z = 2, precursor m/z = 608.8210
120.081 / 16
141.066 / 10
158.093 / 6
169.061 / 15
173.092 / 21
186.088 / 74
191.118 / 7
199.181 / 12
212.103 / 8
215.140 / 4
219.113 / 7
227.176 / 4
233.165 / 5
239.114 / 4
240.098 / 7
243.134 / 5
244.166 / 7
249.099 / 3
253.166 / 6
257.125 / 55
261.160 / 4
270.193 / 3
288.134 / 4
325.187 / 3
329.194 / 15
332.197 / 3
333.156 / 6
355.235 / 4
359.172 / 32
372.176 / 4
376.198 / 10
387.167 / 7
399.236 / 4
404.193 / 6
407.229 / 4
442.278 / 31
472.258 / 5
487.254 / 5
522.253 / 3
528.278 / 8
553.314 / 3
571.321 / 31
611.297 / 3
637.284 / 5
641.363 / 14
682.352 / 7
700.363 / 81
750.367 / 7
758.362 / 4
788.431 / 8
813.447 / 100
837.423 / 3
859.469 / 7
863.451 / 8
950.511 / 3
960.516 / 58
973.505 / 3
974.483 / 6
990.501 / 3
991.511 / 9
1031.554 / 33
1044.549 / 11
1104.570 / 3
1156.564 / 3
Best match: ANAFLEELRPG, 0.99
Modifications: none
Chemical formula: C54H85N15O17
Monoisotopic mass: 1215.6248 Da
Error: +2.2 ppm
Explained intensity: 77%
Backbone bonds with an ion: 8 of 10
Taxon: Homo sapiens
Residues the ladder does not order: A1-N2, P10-G11
Fragment assignments:
120.081 / 16 immonium F
141.066 / 10 none
158.093 / 6 a_2
169.061 / 15 b_2-NH3
173.092 / 21 y_2
186.088 / 74 b_2
191.118 / 7 int AF-CO
199.181 / 12 none
212.103 / 8 none
215.140 / 4 int LE-CO
219.113 / 7 int AF
227.176 / 4 none
233.165 / 5 int FL-CO
239.114 / 4 b_3-H2O
240.098 / 7 b_3-NH3
243.134 / 5 int LE
244.166 / 7 none
249.099 / 3 none
253.166 / 6 none
257.125 / 55 b_3
261.160 / 4 int FL
270.193 / 3 int LR
288.134 / 4 none
325.187 / 3 none
329.194 / 15 y_3
332.197 / 3 int AFL
333.156 / 6 int NAF
355.235 / 4 none
359.172 / 32 none
372.176 / 4 int LEE
376.198 / 10 a_4
387.167 / 7 b_4-NH3
399.236 / 4 int ELR
404.193 / 6 b_4
407.229 / 4 y_7²⁺
442.278 / 31 y_4
472.258 / 5 none
487.254 / 5 none
522.253 / 3 none
528.278 / 8 int EELR
553.314 / 3 y_5-H2O
571.321 / 31 y_5
611.297 / 3 none
637.284 / 5 none
641.363 / 14 none
682.352 / 7 y_6-H2O
700.363 / 81 y_6
750.367 / 7 none
758.362 / 4 none
788.431 / 8 none
813.447 / 100 y_7
837.423 / 3 none
859.469 / 7 none
863.451 / 8 none
950.511 / 3 none
960.516 / 58 y_8
973.505 / 3 none
974.483 / 6 none
990.501 / 3 none
991.511 / 9 none
1031.554 / 33 y_9
1044.549 / 11 b_9
1104.570 / 3 none
1156.564 / 3 none

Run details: Species sampled: Homo sapiens. Peptide fragmentation: HCD.